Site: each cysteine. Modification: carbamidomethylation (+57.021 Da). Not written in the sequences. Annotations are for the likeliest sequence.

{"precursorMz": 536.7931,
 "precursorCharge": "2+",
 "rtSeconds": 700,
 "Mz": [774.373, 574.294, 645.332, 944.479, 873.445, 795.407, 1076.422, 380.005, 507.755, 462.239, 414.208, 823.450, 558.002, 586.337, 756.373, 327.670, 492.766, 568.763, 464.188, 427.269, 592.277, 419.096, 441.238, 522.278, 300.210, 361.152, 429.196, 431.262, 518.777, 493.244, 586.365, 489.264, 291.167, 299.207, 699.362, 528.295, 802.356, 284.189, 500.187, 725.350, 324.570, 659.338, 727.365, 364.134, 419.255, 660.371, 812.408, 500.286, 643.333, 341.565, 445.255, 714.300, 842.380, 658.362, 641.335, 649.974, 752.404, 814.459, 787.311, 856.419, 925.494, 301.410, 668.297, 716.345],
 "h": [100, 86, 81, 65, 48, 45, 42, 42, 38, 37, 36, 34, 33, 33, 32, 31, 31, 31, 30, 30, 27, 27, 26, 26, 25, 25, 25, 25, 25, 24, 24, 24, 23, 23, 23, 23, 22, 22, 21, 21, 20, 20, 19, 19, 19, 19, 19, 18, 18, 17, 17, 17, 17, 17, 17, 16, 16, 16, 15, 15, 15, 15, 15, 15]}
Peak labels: 299.207: b3, 429.196: internal VEAE, 445.255: y4, 574.294: y5, 645.332: y6, 699.362: b7, 752.404: b8-H2O, 756.373: y7-H2O, 774.373: y7, 856.419: y8-NH3, 873.445: y8, 944.479: y9
Best hit: KAVEAEAAQR (confidence 99%)
Modified residues: none | Formula: C44H77N15O16 | Calculated mass: 1071.5673 Da | Explained intensity: 30% | Backbone bonds with an ion: 7 of 9 | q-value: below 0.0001 | Stretches of unproven order: A8-R10

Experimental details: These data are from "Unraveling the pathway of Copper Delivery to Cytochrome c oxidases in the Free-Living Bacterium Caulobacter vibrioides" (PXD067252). Taxon: Caulobacter vibrioides NA1000. Recorded for this sample: strain: NA1000; material: whole cells. Digestion enzyme: trypsin. Analysis was carried out on timsTOF Pro.